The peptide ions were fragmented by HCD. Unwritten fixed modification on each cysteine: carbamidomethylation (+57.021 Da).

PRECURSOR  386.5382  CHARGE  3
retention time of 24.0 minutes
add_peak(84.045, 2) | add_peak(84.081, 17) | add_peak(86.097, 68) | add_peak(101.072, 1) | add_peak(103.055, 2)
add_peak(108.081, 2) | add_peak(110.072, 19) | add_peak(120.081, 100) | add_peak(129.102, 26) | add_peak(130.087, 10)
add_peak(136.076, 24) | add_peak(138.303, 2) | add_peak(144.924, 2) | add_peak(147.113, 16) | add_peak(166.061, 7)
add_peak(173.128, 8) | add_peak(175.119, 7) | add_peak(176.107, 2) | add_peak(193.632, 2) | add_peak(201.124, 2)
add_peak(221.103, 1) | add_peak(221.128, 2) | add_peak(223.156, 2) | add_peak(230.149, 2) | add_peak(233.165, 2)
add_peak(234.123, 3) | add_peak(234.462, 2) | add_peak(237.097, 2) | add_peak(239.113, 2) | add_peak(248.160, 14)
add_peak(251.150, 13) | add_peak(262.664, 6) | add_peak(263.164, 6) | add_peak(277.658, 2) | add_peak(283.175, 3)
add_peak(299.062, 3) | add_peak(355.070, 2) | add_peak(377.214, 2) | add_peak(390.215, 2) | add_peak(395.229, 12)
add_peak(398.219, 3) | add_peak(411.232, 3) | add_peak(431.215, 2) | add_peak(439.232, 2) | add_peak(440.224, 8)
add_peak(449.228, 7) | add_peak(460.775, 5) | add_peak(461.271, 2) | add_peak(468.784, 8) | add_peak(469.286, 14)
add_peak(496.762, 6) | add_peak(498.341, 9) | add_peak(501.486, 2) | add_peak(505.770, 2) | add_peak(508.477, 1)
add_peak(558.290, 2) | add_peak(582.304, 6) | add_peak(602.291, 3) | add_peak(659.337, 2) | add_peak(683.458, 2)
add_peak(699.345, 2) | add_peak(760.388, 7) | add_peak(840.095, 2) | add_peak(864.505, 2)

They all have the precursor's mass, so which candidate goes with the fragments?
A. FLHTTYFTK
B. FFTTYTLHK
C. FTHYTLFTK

FLHTTYFTK, choice A.

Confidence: near certain, 99%
Fragment matches:
84.081 → imm K-NH3
86.097 → imm L/I
110.072 → imm H
120.081 → imm F
129.102 → y1-H2O
130.087 → y1-NH3
136.076 → imm Y
147.113 → y1
221.103 → internal HT-H2O
223.156 → internal LH-CO
230.149 → y2-H2O
233.165 → a2
239.113 → internal HT
248.160 → y2
251.150 → internal LH
395.229 → y3
398.219 → b3
440.224 → y7-H2O^2
449.228 → y7^2
496.762 → y8-H2O^2
505.770 → y8^2
558.290 → y4
582.304 → b5-H2O
659.337 → y5
760.388 → y6